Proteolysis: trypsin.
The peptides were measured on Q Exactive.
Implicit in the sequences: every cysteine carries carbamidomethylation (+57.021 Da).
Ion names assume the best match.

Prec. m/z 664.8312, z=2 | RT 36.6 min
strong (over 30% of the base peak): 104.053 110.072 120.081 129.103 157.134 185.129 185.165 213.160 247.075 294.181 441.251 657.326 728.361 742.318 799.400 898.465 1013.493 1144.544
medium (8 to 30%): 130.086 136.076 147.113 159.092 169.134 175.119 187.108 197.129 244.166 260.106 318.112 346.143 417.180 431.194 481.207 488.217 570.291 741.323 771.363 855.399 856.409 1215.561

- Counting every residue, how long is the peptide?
  It has 12 residues.

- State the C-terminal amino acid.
  K, that is, lysine.

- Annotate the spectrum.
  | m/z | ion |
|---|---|
| 147.113 | y1 |
| 294.181 | y2 |
| 441.251 | y3 |
| 570.291 | y4 |
| 657.326 | y5 |
| 728.361 | y6 |
| 799.400 | y7 |
| 898.465 | y8 |
| 1013.493 | y9 |
| 1144.544 | y10 |
| 1215.561 | y11 |
| 185.129 | b2 |
| 431.194 | b4 |
| 129.103 | y1-H2O |
| 130.086 | y1-NH3 |
| 157.134 | a2 |
| 247.075 | MD internal |
| 318.112 | AMD internal |
| 346.143 | MDV internal |
| 417.180 | AMDV internal |
| 104.053 | imm M |
| 120.081 | imm F |

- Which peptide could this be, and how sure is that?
  IAMDVAASEFFK
Posterior probability: 0.99

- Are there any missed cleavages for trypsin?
  No missed cleavages.

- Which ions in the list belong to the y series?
  y1, y2, y3, y4, y5, y6, y7, y8, y9, y10 and y11.

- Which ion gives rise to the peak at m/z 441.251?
  For m/z 441.251, the assignment is y3: the last 3 residues (FFK), charge 1+.